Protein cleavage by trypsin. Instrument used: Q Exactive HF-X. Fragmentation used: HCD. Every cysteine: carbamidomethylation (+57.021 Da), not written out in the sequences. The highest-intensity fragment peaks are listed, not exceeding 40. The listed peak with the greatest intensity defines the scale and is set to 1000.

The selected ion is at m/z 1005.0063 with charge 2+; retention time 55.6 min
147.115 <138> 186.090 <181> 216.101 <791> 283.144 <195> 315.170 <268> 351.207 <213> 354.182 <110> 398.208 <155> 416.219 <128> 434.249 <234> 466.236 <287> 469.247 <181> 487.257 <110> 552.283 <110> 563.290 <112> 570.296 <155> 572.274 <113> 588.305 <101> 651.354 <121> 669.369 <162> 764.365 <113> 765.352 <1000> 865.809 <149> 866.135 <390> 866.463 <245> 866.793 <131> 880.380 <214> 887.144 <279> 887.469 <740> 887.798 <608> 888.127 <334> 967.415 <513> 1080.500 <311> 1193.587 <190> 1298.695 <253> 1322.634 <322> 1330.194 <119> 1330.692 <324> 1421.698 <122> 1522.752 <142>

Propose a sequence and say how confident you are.
- SQVTATVELLSDPSDN[+0.9840]GFK (prob. 99%)

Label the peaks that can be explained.
765.35 is y7+ | 216.10 is b2+ | 967.42 is y9+ | 1322.63 is y12+ | 1080.50 is y10+ | 466.24 is y4+ | 315.17 is b3+ | 880.38 is y8+ | 351.21 is y3+ | 1193.59 is y11+ | 469.25 is b5-H2O+ | 669.37 is b7-H2O+ | 398.21 is b4-H2O+ | 570.30 is b6-H2O+ | 1522.75 is y14+ | 147.12 is y1+ | 416.22 is b4+ | 1421.70 is y13+ | 487.26 is b5+ | 588.31 is b6+

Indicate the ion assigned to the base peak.
At m/z 765.352: y7+, corresponding to the last 7 residues (PSDNGFK), charge 1+.